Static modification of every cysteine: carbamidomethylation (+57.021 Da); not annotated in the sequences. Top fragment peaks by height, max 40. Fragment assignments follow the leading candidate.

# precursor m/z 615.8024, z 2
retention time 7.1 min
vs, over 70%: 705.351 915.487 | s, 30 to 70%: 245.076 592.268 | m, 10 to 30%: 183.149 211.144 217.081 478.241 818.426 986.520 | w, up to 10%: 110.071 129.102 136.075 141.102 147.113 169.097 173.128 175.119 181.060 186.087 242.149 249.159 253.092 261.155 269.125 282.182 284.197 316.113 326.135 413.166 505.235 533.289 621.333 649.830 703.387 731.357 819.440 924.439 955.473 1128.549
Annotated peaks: {"175.119": "y1 +R", "505.235": "y4 +NSE", "592.268": "y5 +S", "705.351": "y6 +I", "915.487": "y8 +PI", "986.520": "y9 +A", "245.076": "b2 +DE", "316.113": "b3 +A", "413.166": "b4 +P", "217.081": "a2", "141.102": "int(AP-28)", "169.097": "int(AP)", "183.149": "int(PI-28)", "211.144": "int(PI)", "282.182": "int(API)"}
Peptide call: DEAPIISNSER [0.99]
PTMs: none; Elemental formula: C50H83N15O21; Calculated mass: 1229.5888 Da; Explained intensity: 73%; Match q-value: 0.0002; Precursor neutral mass: 1229.590 Da; Order not fixed by the main ion series: D1-E2, N8-E10

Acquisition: Cleavage enzyme: trypsin. MS instrument: Orbitrap Fusion Lumos.